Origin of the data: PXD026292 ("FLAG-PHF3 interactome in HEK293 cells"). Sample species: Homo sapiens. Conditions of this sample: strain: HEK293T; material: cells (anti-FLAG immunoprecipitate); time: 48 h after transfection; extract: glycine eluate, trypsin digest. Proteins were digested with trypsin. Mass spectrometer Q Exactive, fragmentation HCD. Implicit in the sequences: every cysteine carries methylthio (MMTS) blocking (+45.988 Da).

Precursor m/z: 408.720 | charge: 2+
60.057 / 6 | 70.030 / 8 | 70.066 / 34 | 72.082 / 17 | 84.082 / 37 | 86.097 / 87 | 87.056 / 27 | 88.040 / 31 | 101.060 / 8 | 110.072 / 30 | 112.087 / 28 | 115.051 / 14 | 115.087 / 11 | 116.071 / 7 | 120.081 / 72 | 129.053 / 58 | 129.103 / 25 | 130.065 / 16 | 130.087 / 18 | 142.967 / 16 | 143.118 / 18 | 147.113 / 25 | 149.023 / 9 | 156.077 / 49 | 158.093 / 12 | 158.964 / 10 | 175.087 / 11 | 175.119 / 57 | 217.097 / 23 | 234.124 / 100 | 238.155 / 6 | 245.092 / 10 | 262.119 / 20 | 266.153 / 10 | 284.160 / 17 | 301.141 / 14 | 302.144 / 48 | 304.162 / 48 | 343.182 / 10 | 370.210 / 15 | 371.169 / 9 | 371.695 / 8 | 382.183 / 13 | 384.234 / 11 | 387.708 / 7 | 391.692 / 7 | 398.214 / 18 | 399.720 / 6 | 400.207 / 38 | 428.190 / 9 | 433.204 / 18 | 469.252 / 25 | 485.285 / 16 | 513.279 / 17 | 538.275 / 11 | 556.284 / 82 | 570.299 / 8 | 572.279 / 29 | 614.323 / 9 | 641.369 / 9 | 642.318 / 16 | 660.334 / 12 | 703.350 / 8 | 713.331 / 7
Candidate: GGIREER (prob. 0.80)
Neutral mass: 815.425 Da
Fragment assignments: 86.097 [imm L/I], 175.119 [y1], 304.162 [y2], 400.207 [prec-17(2+)], 572.279 [y4-17], 112.087 [imm R-17], 87.056 [a2], 433.204 [y3], 513.279 [b5], 642.318 [b6], 485.285 [a5], 115.051 [b2], 158.093 [y1-17], 384.234 [b4], 343.182 [y5-17(2+)], 614.323 [a6], 371.695 [y6-17(2+)]